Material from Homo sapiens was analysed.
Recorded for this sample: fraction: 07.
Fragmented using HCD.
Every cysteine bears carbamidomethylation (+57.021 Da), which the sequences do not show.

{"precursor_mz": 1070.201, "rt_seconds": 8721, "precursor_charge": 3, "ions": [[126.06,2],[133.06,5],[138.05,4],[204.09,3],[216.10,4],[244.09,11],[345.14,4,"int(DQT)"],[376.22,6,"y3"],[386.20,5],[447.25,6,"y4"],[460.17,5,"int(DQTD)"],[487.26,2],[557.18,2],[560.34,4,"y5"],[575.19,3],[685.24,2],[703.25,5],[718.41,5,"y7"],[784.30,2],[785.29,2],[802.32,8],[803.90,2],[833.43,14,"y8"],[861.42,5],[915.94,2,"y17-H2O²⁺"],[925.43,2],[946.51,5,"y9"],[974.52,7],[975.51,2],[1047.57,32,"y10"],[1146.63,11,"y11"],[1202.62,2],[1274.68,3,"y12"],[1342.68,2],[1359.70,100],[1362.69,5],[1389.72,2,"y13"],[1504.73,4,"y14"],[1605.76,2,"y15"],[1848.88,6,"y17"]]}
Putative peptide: (carb)-LKYFDLGLPNRDQTDDQVTIDSALATQK
Est. probability: 0.90
Lower-ranked matches: none in contention
Modified residues: carbamylation on the N-terminus | Calculated mass: 3207.6048 Da | Matched intensity: 38% | Bonds covered: 13 of 27 | Source protein: Isocitrate dehydrogenase [NADP], mitochondrial (IDH2, P48735) | Protein's organism: Homo sapiens | Neutral mass: 3207.581 Da